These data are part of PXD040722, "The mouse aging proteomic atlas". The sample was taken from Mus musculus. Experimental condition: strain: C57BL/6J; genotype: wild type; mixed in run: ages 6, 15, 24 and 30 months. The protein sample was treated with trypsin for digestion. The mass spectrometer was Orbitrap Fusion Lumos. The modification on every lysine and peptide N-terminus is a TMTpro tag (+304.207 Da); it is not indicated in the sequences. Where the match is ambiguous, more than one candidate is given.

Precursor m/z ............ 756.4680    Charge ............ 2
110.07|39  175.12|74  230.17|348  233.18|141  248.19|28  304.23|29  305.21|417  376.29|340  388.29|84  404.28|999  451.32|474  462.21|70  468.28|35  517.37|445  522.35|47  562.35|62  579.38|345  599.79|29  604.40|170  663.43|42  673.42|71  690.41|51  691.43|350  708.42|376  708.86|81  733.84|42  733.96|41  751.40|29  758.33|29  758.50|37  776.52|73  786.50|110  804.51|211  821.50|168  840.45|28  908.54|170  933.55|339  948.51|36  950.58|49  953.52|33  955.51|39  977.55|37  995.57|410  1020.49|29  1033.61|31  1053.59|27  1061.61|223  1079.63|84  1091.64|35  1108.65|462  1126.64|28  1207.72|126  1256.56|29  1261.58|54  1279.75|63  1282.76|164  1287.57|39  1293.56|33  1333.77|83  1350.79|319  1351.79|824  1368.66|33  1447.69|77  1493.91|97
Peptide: VISSIEQK (confidence 0.65); alternatively VLSSIEQK (confidence 0.35)
Explained peaks, assuming the first:
- tag ion, 305.21
- a1, 376.29
- b1, 404.28
- y1, 451.32
- b2, 517.37
- y2-NH3, 562.35
- y2, 579.38
- b3, 604.40
- a4, 663.43
- b4-H2O, 673.42
- y3-H2O, 690.41
- b4, 691.43
- y3, 708.42
- a5, 776.52
- b5-H2O, 786.50
- b5, 804.51
- y4, 821.50
- y5, 908.54
- b6, 933.55
- y6-H2O, 977.55
- y6, 995.57
- a7, 1033.61
- b7, 1061.61
- y7, 1108.65